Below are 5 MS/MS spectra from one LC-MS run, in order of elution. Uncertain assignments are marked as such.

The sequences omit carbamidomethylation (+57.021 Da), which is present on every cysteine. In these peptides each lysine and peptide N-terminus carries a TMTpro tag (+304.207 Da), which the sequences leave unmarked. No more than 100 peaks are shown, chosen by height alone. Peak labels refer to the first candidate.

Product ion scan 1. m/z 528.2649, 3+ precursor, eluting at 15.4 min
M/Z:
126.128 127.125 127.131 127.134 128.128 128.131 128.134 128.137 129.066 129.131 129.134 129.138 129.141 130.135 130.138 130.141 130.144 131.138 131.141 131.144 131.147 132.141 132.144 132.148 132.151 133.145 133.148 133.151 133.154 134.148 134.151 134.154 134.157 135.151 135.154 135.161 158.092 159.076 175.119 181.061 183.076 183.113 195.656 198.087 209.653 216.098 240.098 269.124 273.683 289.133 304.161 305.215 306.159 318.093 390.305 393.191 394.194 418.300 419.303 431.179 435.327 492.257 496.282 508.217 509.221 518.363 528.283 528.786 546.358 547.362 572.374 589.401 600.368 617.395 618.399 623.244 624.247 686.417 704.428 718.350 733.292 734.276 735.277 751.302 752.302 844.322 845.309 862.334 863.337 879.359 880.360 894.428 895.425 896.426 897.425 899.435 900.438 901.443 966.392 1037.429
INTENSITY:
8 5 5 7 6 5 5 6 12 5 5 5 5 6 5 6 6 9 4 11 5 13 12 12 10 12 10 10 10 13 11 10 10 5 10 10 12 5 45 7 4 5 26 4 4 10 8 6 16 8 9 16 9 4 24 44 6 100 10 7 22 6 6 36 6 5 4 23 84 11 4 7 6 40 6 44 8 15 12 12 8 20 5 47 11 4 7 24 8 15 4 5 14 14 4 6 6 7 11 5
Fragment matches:
y1 +R 175.119
y2 +M 306.159
y3 +S 393.191
y4 +D 508.217
y5 +D 623.244
y6 +Q 751.302
y7 +Q 879.359
y8 +S 966.392
y9 +A 1037.429
b1 +I 418.300
b2 +Q 546.358
b3 +A 617.395
b4 +S 704.428
y1-NH3 158.092
y2-NH3 289.133
y6-H2O 733.292
y6-NH3 734.276
y7-NH3 862.334
y7-H2O++ 431.179
b3-NH3 600.368
b4-H2O 686.417
a1 390.305
a2 518.363
a3 589.401
AS internal 159.076
SQ-H2O internal 198.087
SQ internal 216.098
DDS internal 318.093
cleaved tag 305.215
reporter ion 126.128
reporter ion 127.125
reporter ion 127.131
reporter ion 127.134
reporter ion 128.128
reporter ion 128.131
reporter ion 128.134
reporter ion 128.137
reporter ion 129.131
reporter ion 129.134
reporter ion 129.138
reporter ion 129.141
reporter ion 130.135
reporter ion 130.138
reporter ion 130.141
reporter ion 130.144
reporter ion 131.138
reporter ion 131.141
reporter ion 131.144
reporter ion 131.147
reporter ion 132.141
reporter ion 132.144
reporter ion 132.148
reporter ion 132.151
reporter ion 133.145
reporter ion 133.148
reporter ion 133.151
reporter ion 133.154
reporter ion 134.148
reporter ion 134.151
reporter ion 134.154
reporter ion 134.157
reporter ion 135.151
reporter ion 135.154
reporter ion 135.161
y3 13C 394.194
b1 13C 419.303
y4 13C 509.221
b2 13C 547.362
b3 13C 618.399
y5 13C 624.247
y6-NH3 13C 735.277
y6 13C 752.302
y7-NH3 13C 863.337
y7 13C 880.360
Hits:
* IQASQQDDSMR (confidence 0.99)
Modified residues: only the fixed ones; Molecular formula: C57[13C]7H108N18[15N]2O24S; Precursor mass error: -0.8 ppm; Share of listed intensity explained: 81%; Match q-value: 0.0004

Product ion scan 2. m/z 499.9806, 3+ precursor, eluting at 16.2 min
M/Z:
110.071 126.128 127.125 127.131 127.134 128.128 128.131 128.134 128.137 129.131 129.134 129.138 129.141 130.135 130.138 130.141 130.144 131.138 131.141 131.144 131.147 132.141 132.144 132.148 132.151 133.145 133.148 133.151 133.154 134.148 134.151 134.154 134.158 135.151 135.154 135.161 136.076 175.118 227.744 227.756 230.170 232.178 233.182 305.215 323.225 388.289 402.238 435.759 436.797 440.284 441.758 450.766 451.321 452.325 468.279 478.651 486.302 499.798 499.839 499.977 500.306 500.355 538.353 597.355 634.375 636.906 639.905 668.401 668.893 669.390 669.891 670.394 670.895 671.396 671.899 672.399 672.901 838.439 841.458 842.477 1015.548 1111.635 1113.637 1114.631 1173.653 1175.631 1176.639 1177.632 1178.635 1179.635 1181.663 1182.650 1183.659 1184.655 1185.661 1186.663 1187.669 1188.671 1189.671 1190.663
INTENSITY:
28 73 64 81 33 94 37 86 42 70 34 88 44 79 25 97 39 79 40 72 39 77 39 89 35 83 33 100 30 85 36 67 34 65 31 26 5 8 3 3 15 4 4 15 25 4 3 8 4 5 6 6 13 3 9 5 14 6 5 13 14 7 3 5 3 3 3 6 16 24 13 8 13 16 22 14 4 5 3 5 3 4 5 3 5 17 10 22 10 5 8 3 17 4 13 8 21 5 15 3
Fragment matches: none
Hits: none found

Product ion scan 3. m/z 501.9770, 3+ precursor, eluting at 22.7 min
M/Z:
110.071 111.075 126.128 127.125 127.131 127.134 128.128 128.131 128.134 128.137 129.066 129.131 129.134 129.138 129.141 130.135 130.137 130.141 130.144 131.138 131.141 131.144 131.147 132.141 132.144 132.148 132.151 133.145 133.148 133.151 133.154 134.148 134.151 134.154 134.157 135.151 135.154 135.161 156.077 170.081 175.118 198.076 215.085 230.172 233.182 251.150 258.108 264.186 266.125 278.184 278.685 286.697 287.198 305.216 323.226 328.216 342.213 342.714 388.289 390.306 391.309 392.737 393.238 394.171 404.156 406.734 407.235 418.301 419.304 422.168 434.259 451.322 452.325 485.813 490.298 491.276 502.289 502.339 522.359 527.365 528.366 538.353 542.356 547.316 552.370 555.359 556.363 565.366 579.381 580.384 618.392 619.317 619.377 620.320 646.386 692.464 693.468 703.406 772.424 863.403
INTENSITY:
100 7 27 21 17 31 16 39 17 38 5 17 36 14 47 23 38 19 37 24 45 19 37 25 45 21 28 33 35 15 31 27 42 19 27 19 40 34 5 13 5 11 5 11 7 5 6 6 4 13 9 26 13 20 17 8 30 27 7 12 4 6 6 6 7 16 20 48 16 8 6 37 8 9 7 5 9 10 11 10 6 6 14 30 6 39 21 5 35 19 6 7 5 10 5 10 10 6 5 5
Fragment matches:
y1 +K 451.322
y2 +A 522.359
y3 +G 579.381
y4 +L 692.464
b1 +L 418.301
b2 +H 555.359
b2++ 278.184
b3++ +Q 342.213
b4++ +E 406.734
a1 390.306
a2 527.365
GA internal 129.066
QE internal 258.108
HQ internal 266.125
immonium H 110.071
cleaved tag 305.216
reporter ion 126.128
reporter ion 127.125
reporter ion 127.131
reporter ion 127.134
reporter ion 128.128
reporter ion 128.131
reporter ion 128.134
reporter ion 128.137
reporter ion 129.131
reporter ion 129.134
reporter ion 129.138
reporter ion 129.141
reporter ion 130.135
reporter ion 130.137
reporter ion 130.141
reporter ion 130.144
reporter ion 131.138
reporter ion 131.141
reporter ion 131.144
reporter ion 131.147
reporter ion 132.141
reporter ion 132.144
reporter ion 132.148
reporter ion 132.151
reporter ion 133.145
reporter ion 133.148
reporter ion 133.151
reporter ion 133.154
reporter ion 134.148
reporter ion 134.151
reporter ion 134.154
reporter ion 134.157
reporter ion 135.151
reporter ion 135.154
reporter ion 135.161
immonium H 13C 111.075
b2++ 13C 278.685
a1 13C 391.309
b1 13C 419.304
y1 13C 452.325
a2 13C 528.366
b2 13C 556.363
y3 13C 580.384
Hits:
* LHQELGAK (confidence 0.90)
Modified residues: only the fixed ones; Molecular formula: C55[13C]14H116N14[15N]4O18; Precursor mass error: +1.7 ppm; Share of listed intensity explained: 80%; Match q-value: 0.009

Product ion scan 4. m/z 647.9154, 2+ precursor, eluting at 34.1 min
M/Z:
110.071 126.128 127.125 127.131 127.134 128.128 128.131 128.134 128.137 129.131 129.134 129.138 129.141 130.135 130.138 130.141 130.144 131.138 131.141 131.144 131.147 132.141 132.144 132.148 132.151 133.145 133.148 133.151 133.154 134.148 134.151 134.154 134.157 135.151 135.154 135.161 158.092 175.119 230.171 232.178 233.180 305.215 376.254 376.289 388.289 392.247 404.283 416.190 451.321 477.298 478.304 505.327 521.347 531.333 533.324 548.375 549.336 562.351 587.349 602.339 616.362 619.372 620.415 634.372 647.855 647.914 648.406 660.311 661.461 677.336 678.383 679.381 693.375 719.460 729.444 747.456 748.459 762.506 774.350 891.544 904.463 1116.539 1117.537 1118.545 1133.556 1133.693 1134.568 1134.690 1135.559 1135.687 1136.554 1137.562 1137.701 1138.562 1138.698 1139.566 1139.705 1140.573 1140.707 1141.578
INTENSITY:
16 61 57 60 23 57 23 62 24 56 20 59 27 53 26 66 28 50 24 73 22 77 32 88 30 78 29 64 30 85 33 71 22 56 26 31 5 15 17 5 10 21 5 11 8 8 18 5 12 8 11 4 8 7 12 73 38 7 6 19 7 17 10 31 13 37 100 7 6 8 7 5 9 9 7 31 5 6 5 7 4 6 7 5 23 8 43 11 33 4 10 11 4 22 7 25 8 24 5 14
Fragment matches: none
Hits: not identified

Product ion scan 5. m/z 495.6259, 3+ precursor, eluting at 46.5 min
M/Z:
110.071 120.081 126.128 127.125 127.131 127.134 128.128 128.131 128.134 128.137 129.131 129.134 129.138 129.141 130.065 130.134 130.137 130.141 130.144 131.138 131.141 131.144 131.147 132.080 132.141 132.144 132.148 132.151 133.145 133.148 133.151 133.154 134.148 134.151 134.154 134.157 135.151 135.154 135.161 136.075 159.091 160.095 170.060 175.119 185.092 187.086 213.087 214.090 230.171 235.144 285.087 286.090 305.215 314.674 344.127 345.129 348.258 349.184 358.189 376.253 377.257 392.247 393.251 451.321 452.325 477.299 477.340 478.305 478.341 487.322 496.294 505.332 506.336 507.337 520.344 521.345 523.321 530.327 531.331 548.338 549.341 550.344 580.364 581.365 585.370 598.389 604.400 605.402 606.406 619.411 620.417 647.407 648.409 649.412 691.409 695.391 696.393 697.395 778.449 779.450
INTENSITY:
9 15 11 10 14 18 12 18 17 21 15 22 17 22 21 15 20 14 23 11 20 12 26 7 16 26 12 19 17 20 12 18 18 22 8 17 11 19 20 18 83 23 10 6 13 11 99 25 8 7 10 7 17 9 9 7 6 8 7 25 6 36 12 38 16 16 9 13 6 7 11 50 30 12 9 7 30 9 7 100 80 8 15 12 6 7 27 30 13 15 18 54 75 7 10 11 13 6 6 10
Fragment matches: none
Hits: unknown

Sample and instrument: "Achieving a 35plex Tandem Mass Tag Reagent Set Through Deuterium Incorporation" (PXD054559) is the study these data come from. Organism of origin: Homo sapiens. Digested with trypsin. Frag. method: HCD.